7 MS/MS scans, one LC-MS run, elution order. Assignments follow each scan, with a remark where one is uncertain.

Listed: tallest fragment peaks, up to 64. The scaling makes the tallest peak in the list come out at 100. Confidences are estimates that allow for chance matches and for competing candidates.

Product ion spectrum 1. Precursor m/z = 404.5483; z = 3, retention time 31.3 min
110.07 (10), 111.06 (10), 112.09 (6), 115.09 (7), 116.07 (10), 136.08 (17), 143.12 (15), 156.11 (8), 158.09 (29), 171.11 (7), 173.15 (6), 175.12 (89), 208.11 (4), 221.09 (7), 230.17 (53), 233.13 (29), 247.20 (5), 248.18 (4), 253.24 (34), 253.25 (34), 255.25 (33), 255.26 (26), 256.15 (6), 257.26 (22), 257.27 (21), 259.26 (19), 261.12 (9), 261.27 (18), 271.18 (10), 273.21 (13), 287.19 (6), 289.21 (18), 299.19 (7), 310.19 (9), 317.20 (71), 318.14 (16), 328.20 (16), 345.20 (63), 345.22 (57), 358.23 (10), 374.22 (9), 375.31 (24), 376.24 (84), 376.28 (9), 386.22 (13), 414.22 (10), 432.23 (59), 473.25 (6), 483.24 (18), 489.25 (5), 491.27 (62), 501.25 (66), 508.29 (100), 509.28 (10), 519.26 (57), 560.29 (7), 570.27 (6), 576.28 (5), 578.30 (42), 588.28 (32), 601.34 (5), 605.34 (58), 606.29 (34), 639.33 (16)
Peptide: [TMT6plex]-DSSSPYGLR at M+1 (prob. 0.99)
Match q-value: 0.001
Ions assigned: immonium R-NH3 at 112.09, immonium Y at 136.08, internal GL-CO at 143.12, y(1)-NH3 at 158.09, internal GL at 171.11, y(1) at 175.12, internal YG at 221.09, whole tag at 230.17, internal PY-CO at 233.13, internal PY at 261.12, y(2)-NH3 at 271.18, a(1) at 317.20, internal PYG at 318.14, y(3)-NH3 at 328.20, b(1) at 345.20, y(3) at 345.22, b(2)-H2O at 414.22, b(2) at 432.23, a(3) at 491.27, b(3)-H2O at 501.25, y(4) at 508.29, b(3) at 519.26, a(4) at 578.30, b(4)-H2O at 588.28, y(5) at 605.34, b(4) at 606.29

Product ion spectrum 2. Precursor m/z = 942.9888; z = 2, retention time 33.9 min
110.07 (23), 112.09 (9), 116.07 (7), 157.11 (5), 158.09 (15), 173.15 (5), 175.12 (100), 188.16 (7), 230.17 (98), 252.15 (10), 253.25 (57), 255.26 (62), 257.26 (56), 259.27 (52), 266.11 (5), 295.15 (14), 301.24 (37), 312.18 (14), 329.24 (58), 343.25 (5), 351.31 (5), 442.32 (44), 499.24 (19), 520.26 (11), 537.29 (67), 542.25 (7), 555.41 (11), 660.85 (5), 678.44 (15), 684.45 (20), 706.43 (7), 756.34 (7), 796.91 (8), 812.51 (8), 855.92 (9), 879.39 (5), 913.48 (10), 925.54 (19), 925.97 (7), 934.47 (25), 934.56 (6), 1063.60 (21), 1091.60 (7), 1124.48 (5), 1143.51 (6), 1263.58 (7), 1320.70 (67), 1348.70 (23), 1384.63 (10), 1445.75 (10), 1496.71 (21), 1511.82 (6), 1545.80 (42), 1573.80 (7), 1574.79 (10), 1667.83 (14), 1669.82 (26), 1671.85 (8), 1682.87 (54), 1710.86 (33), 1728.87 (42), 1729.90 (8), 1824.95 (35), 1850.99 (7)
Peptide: [TMT6plex]-VLLEQQEQEPQHR, carrying a sodium ion in place of a proton (+21.982 Da) at an undetermined site (prob. 0.90)
Ions assigned: immonium H at 110.07, immonium R-NH3 at 112.09, y(1)-H2O at 157.11, y(1)-NH3 at 158.09, y(1) at 175.12, whole tag at 230.17, y(2)-NH3 at 295.15, a(1) at 301.24, y(2) at 312.18, b(1) at 329.24, b(2) at 442.32, y(4)-NH3 at 520.26, y(4) at 537.29, b(3) at 555.41, b(4) at 684.45, b(5) at 812.51, p-NH3++ at 934.47, a(7) at 1063.60, b(7) at 1091.60, a(9) at 1320.70, b(9) at 1348.70, b(10) at 1445.75, a(11) at 1545.80, b(11) at 1573.80, a(12) at 1682.87, b(12) at 1710.86

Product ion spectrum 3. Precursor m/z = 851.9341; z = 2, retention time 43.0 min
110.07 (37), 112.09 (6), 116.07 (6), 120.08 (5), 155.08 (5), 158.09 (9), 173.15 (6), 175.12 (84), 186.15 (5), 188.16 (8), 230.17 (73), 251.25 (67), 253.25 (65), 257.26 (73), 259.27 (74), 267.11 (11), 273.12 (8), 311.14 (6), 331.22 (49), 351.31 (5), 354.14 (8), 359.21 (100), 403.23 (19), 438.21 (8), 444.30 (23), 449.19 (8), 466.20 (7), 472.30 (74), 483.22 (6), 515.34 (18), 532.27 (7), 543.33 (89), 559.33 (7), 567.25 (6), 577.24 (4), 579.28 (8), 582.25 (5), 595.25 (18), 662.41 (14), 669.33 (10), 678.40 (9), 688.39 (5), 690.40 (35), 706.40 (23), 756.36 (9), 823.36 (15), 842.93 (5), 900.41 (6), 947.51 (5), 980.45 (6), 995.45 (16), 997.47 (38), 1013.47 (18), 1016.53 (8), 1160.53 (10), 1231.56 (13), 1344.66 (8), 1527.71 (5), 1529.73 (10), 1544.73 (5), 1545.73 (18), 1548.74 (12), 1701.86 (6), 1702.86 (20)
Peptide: [TMT6plex]-ELAFP[Oxidation]GSSHEIDR (prob. 0.60)
Ions assigned: immonium H at 110.07, immonium R-NH3 at 112.09, immonium F at 120.08, y(1)-NH3 at 158.09, y(1) at 175.12, whole tag at 230.17, internal HE at 267.11, y(2)-NH3 at 273.12, a(1) at 331.22, internal SHE at 354.14, b(1) at 359.21, y(3) at 403.23, a(2) at 444.30, b(2) at 472.30, a(3) at 515.34, y(4) at 532.27, b(3) at 543.33, a(4) at 662.41, y(5) at 669.33, b(4) at 690.40, y(6) at 756.36, p-H2O++ at 842.93, y(8) at 900.41, b(7) at 947.51, y(9)-H2O at 995.45, y(9) at 1013.47, b(8)-H2O at 1016.53, y(10) at 1160.53, y(11) at 1231.56, y(12) at 1344.66, p at 1702.86

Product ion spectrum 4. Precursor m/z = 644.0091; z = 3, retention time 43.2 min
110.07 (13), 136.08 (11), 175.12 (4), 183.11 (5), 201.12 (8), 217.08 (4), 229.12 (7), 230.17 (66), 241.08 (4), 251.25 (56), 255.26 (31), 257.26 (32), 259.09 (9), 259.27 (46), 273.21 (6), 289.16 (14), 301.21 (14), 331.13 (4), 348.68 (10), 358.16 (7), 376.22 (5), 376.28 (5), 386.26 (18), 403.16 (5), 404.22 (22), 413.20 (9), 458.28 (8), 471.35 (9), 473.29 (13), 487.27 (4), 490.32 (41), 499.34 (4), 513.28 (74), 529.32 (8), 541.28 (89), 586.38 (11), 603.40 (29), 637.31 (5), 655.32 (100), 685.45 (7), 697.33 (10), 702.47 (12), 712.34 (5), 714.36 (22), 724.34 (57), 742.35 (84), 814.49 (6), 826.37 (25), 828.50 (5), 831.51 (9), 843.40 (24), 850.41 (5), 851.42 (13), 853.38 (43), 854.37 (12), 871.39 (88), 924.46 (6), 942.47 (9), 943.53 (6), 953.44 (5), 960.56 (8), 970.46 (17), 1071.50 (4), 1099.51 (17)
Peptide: [+229.1629]-ACHNSEVEEVIK[+229.1629]N (prob. 0.90)
Ions assigned: immonium H at 110.07, internal EV-CO at 201.12, internal SE at 217.08, internal EV at 229.12, whole tag at 230.17, internal EE-H2O at 241.08, internal EE at 259.09, a(1) at 273.21, b(1) at 301.21, internal NSE at 331.13, internal EVE at 358.16, a(2) at 376.22, b(2) at 404.22, internal IK[+229.1629] at 471.35, y(2)-NH3 at 473.29, y(2) at 490.32, a(3) at 513.28, b(3) at 541.28, y(3)-NH3 at 586.38, y(3) at 603.40, b(4)-H2O at 637.31, b(4) at 655.32, y(4)-NH3 at 685.45, y(4) at 702.47, b(11)-NH3++ at 712.34, a(5) at 714.36, b(5)-H2O at 724.34, b(5) at 742.35, y(5)-NH3 at 814.49, y(5) at 831.51, a(6) at 843.40, b(6)-H2O at 853.38, b(6)-NH3 at 854.37, b(6) at 871.39, a(7) at 942.47, y(6)-NH3 at 943.53, b(7)-NH3 at 953.44, y(6) at 960.56, b(7) at 970.46, a(8) at 1071.50, b(8) at 1099.51

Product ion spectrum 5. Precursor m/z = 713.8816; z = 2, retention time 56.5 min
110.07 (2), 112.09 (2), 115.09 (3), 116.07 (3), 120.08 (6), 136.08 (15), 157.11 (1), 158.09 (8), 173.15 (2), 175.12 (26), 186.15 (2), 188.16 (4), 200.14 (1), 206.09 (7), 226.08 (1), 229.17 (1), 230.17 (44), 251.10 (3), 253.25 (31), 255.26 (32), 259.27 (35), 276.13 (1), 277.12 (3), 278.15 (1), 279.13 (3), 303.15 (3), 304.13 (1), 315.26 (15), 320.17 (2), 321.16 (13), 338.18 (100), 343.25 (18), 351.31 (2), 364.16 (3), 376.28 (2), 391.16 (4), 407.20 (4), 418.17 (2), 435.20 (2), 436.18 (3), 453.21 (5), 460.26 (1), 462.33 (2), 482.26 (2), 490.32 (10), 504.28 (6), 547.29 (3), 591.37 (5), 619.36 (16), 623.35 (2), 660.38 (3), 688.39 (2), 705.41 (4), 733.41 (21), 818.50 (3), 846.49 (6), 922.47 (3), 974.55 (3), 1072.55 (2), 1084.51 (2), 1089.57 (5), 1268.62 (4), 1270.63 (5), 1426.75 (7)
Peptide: [TMT6plex]-IFENLQN[Deamidated]YR (prob. 0.50); else [TMT6plex]-LFENLQN[Deamidated]YR (prob. 0.50)
The sequence fits with Ile and with Leu.
Ions assigned (best match): immonium R-NH3 at 112.09, immonium F at 120.08, immonium Y at 136.08, y(1)-H2O at 157.11, y(1)-NH3 at 158.09, y(1) at 175.12, whole tag at 230.17, internal FE at 277.12, a(1) at 315.26, y(2)-H2O at 320.17, y(2)-NH3 at 321.16, y(2) at 338.18, b(1) at 343.25, internal FEN at 391.16, y(3)-H2O at 435.20, y(3)-NH3 at 436.18, y(3) at 453.21, a(2) at 462.33, b(2) at 490.32, a(3) at 591.37, b(3) at 619.36, a(4) at 705.41, b(4) at 733.41, a(5) at 818.50, b(5) at 846.49, b(6) at 974.55, b(7)-NH3 at 1072.55, y(8) at 1084.51, b(7) at 1089.57, p at 1426.75

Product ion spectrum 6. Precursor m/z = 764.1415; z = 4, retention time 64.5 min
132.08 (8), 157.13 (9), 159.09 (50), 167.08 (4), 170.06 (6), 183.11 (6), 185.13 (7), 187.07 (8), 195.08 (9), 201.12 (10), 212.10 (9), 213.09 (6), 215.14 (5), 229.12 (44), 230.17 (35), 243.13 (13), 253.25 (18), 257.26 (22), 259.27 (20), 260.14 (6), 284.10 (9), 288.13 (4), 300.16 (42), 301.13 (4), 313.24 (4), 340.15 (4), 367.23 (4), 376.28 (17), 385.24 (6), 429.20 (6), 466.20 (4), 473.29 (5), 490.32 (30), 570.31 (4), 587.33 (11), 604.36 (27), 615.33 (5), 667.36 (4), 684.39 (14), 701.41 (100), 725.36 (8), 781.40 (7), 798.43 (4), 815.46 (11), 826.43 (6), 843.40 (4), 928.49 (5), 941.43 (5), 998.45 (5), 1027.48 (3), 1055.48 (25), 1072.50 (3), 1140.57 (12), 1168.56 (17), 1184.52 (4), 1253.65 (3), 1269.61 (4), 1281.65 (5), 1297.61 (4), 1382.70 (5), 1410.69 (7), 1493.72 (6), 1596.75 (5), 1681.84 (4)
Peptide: LDALEPDNRIESEGGLIETWNPNNK[TMT6plex] (prob. 0.90)
Mass error: +2.1 ppm
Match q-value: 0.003
Ions assigned: internal AL-CO at 157.13, immonium W at 159.09, internal AL at 185.13, a(2) at 201.12, internal NP at 212.10, internal PD at 213.09, internal LE-CO at 215.14, b(2) at 229.12, whole tag at 230.17, internal LE at 243.13, internal TW-CO at 260.14, internal TW at 288.13, b(3) at 300.16, internal WN at 301.13, y(1) at 376.28, internal DALE at 429.20, y(2)-NH3 at 473.29, y(2) at 490.32, y(3)-NH3 at 587.33, y(3) at 604.36, y(4)-NH3 at 684.39, y(4) at 701.41, internal PDNRIE at 725.36, y(5)-NH3 at 798.43, y(5) at 815.46, b(21)-NH3++ at 1168.56, b(15) at 1596.75

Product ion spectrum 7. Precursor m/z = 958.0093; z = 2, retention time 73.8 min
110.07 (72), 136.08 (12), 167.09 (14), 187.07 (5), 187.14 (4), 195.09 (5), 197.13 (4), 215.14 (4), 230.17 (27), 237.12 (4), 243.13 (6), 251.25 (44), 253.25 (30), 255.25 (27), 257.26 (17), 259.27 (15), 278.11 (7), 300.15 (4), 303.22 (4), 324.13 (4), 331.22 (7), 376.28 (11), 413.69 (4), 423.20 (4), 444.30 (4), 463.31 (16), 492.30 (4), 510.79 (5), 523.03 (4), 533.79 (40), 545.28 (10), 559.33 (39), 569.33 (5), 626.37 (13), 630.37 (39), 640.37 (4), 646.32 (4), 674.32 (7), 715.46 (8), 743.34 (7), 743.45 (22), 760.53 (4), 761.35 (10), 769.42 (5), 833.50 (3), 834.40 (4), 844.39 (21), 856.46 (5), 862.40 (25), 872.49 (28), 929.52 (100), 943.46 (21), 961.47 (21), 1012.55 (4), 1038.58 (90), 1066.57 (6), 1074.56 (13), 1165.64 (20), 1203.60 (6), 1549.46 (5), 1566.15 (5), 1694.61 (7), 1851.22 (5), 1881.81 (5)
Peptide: [TMT6plex]-TLDAIEGHVLGESTLM (prob. 0.99)
Mass error: +3.6 ppm
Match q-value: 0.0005
Ions assigned: immonium H at 110.07, whole tag at 230.17, internal LDA at 300.15, a(1) at 303.22, internal EGH at 324.13, b(1) at 331.22, internal EGHV at 423.20, b(2) at 444.30, b(8)++ at 533.79, b(3) at 559.33, b(4) at 630.37, a(5) at 715.46, b(5) at 743.45, b(6) at 872.49, b(7) at 929.52, a(8) at 1038.58, b(8) at 1066.57, b(9) at 1165.64

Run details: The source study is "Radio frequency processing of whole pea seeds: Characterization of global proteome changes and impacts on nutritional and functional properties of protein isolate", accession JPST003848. Taxonomy: Lathyrus oleraceus subsp. oleraceus. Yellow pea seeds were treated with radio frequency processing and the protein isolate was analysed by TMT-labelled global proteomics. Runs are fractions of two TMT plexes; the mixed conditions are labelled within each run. Digestion protease: trypsin. Instrument for these spectra: Q Exactive.